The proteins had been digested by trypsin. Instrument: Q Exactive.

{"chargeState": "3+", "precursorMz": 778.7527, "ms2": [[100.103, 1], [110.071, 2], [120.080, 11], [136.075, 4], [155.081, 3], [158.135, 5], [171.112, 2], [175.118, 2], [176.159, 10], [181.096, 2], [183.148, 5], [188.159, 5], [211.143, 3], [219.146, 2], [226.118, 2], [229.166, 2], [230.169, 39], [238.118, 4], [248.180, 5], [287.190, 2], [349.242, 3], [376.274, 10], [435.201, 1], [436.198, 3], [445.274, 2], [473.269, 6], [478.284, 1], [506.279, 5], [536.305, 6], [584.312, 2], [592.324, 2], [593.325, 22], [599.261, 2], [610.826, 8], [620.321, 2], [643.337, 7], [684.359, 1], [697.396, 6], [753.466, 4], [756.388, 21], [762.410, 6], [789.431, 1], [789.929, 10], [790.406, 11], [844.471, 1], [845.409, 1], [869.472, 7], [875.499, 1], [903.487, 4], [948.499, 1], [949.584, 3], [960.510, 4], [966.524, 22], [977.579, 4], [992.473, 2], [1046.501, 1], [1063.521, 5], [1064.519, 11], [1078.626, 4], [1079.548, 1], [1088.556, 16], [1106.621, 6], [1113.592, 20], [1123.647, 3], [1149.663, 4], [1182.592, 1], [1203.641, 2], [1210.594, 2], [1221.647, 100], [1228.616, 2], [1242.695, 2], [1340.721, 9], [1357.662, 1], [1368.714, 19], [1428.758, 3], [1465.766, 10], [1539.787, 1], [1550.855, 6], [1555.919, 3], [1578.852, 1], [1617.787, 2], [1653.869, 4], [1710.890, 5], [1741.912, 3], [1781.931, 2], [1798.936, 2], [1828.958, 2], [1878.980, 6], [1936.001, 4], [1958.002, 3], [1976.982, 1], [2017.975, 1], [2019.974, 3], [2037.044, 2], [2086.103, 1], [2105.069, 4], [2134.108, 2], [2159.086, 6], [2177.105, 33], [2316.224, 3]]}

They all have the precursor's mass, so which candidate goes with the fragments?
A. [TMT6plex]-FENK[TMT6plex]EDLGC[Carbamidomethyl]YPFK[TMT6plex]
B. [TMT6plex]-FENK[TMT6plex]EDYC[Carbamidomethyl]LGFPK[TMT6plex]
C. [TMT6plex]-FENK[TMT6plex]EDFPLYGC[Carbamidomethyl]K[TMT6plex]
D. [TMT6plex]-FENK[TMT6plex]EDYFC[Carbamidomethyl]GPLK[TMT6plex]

C fits best.

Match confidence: almost certain, 99%
Fragment ions: y1 = 376.274 | y2 = 536.305 | y3 = 593.325 | y4 = 756.388 | y5 = 869.472 | y6 = 966.524 | y7 = 1113.592 | y8 = 1228.616 | y9 = 1357.662 | y11 = 1828.958 | y12 = 1958.002 | b2 = 506.279 | b3 = 620.321 | b4 = 977.579 | b5 = 1106.621 | b6 = 1221.647 | b7 = 1368.714 | b8 = 1465.766 | b9 = 1578.852 | b9 2+ = 789.929 | b10 = 1741.912 | b11 = 1798.936 | b6-H2O = 1203.641 | a1 = 349.242 | a2 = 478.284 | a3 = 592.324 | a4 = 949.584 | a5 = 1078.626 | a7 = 1340.721 | a9 = 1550.855 | int(PL-CO) = 183.148 | int(PL) = 211.143 | immonium F = 120.080 | immonium Y = 136.075 | tag ion = 230.169